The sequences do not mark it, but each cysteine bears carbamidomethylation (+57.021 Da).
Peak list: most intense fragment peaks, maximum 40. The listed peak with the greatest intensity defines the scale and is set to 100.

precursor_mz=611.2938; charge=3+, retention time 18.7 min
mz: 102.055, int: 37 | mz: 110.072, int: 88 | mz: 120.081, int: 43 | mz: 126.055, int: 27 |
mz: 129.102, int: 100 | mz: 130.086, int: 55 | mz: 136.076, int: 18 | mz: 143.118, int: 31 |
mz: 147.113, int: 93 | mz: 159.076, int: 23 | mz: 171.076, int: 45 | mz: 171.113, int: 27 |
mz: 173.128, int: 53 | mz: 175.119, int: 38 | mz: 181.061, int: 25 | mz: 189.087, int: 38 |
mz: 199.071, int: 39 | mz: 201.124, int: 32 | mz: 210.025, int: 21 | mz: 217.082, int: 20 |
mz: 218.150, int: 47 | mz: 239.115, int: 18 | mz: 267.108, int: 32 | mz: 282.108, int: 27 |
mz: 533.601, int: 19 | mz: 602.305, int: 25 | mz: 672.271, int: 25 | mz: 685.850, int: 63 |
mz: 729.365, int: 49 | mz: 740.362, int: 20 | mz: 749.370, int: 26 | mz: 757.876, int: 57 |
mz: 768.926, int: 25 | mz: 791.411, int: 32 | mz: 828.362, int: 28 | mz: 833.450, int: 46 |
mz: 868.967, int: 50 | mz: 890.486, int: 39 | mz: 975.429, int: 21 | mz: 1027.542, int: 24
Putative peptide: ESTGSGANTHVETETLAK
Estimated probability: 0.99
Elemental formula: C74H122N22O32
Calculated monoisotopic mass: 1830.8595 Da
Explained intensity: 58%
Bond coverage: 9 of 17
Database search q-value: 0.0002
Order not fixed by the main ion series: E1-S2, G6-T9, E12-L16
Fragment annotation: 102.06 is a(1), 110.07 is imm H, 129.10 is y(1)-H2O, 130.09 is y(1)-NH3, 147.11 is y(1), 159.08 is int. TG, 189.09 is a(2), 199.07 is b(2)-H2O, 201.12 is y(2)-NH3, 217.08 is b(2), 218.15 is y(2), 239.12 is int. TH, 685.85 is y(13)^2, 729.37 is y(14)^2, 749.37 is y(15)-NH3^2, 757.88 is y(15)^2, 791.41 is y(7), 890.49 is y(8), 1027.54 is y(9)

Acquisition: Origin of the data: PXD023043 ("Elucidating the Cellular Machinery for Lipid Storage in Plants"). Source species: Nicotiana benthamiana. Sample details: material: leaf GFP affinity capture eluate; extract: GFP-Trap pull-down, in-gel trypsin digest. The digesting enzyme was trypsin. Instrument = Q Exactive.